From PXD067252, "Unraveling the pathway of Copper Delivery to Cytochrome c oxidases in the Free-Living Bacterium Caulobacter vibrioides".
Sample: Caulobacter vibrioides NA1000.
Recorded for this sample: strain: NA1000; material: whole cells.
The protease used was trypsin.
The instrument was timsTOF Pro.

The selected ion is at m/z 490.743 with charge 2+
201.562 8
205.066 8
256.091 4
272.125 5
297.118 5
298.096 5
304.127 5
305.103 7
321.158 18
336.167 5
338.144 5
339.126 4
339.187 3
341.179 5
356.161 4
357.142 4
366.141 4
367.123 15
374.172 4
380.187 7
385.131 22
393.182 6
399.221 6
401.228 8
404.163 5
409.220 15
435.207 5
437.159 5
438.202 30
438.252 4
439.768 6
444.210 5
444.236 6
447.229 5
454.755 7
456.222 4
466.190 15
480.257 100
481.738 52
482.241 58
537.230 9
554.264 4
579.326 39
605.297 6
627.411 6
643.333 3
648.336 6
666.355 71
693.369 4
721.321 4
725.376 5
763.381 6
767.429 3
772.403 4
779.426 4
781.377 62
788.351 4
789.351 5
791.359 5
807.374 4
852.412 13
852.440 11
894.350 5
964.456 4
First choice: QADSVAAYR
Match probability: 99%
Explained intensity: 62%; Backbone bonds with an ion: 6 of 8; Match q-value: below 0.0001; Source protein: Tetratricopeptide repeat family protein (CCNA_03228, A0A0H3CBU7); Residues: 297-305; Precursor neutral mass: 979.471 Da; Residues the ladder does not order: A7-R9
Peak assignments: {"297.118": "b3-H2O", "321.158": "y2-NH3", "385.131": "b4-NH3", "409.220": "y3", "480.257": "y4", "481.738": "parent-H2O^2", "482.241": "parent-H2O^2 M+1", "554.264": "b6-H2O", "579.326": "y5", "648.336": "y6-H2O", "666.355": "y6", "763.381": "y7-H2O", "781.377": "y7", "788.351": "b8-H2O", "789.351": "b8-NH3", "852.412": "y8"}